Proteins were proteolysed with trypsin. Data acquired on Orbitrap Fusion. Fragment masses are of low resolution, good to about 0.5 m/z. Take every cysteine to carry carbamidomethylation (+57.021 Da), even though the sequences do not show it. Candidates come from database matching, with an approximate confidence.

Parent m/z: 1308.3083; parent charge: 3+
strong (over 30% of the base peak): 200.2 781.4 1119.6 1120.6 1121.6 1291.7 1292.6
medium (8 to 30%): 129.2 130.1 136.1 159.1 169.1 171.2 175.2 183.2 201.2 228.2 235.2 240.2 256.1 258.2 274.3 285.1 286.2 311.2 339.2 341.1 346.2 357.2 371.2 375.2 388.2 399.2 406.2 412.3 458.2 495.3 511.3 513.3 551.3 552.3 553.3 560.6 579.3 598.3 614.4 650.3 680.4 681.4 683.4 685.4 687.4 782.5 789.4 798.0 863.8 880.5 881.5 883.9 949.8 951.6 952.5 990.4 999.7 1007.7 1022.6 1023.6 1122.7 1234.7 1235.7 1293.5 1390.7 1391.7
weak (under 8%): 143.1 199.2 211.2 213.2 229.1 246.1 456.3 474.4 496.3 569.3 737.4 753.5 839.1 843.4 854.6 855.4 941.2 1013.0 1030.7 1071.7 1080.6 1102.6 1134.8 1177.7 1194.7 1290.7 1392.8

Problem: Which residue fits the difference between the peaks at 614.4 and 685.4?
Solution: Taking the difference yields 71.0, in agreement with alanine (A), residue mass 71.0.

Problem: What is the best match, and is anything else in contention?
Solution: QVGLDTAIAHGMLTM(ox)GLGGGYVTSWVGDPAAVTEYNVR (fairly confident)

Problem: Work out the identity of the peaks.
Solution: 136.1 = Imm-Y, 143.1 = b3^2+, 159.1 = Imm-W, 175.2 = y1, 200.2 = a2, 211.2 = b2-NH3, 228.2 = b2, 274.3 = y2, 285.1 = b3, 388.2 = y3, 495.3 = b5-H2O, 513.3 = b5, 551.3 = y4, 552.3 = y4 isotope, 560.6 = y10^2+, 614.4 = b6, 680.4 = y5, 685.4 = b7, 781.4 = y6, 782.5 = y6 isotope, 863.8 = b17^2+, 880.5 = y7, 881.5 = y7 isotope, 951.6 = y8, 952.5 = y8 isotope, 1022.6 = y9, 1023.6 = y9 isotope, 1030.7 = b21^2+, 1102.6 = y10-NH3, 1119.6 = y10, 1120.6 = y10 isotope, 1177.7 = b12-NH3, 1194.7 = b12, 1234.7 = y11, 1290.7 = b13-NH3, 1291.7 = y12, 1292.6 = y12 isotope, 1390.7 = y13